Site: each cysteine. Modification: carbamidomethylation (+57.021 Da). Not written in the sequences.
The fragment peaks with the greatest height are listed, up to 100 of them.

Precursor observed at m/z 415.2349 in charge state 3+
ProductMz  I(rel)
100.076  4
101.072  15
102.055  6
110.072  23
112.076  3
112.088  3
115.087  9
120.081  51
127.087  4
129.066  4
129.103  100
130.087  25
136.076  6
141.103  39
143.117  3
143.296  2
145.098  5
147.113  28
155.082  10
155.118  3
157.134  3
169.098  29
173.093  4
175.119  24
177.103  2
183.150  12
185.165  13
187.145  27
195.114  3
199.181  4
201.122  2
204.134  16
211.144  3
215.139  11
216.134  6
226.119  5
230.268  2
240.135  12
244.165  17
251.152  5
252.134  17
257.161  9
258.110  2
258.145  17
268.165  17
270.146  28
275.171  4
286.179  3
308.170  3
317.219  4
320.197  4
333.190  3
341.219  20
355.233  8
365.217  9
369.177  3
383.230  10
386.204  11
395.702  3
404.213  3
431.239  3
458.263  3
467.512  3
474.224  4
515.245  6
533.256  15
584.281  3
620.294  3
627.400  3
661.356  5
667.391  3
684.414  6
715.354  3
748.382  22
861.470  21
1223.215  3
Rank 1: PATLLSKEEQK
P(correct): 0.99
PTMs: none | Chemical formula: C54H94N14O19 | Calculated monoisotopic mass: 1242.6820 Da | Precursor error: +0.7 ppm | Intensity explained: 55% | Backbone bonds with an ion: 9 of 10 | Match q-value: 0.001 | Protein match: Eukaryotic translation initiation factor 3 subunit B (prt-1, Q7S464) | Position in protein: 637-647 | Taxon: Neurospora crassa
Interpreted peaks: 147.113 -> y1 | 275.171 -> y2 | 404.213 -> y3 | 533.256 -> y4 | 661.356 -> y5 | 748.382 -> y6 | 861.470 -> y7 | 431.239 -> y7++ | 169.098 -> b2 | 270.146 -> b3 | 383.230 -> b4 | 129.103 -> y1-H2O | 130.087 -> y1-NH3 | 257.161 -> y2-H2O | 258.145 -> y2-NH3 | 386.204 -> y3-H2O | 515.245 -> y4-H2O | 252.134 -> b3-H2O | 365.217 -> b4-H2O | 141.103 -> a2 | 355.233 -> a4 | 268.165 -> ATL-H2O internal | 286.179 -> ATL internal | 458.263 -> LSKE internal | 474.224 -> SKEE internal | 101.072 -> imm. Q | 102.055 -> imm. E

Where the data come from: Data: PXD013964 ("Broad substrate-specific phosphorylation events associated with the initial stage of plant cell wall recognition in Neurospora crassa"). Sample organism: Neurospora crassa. The sample: strain: FGSC 2489; genotype: wild type; medium: Vogel's salts, pre-grown on 2% sucrose; treatment: cellobiose; dose: 0.5%; time: 2 minute. enzyme=trypsin. Instrument = Q Exactive.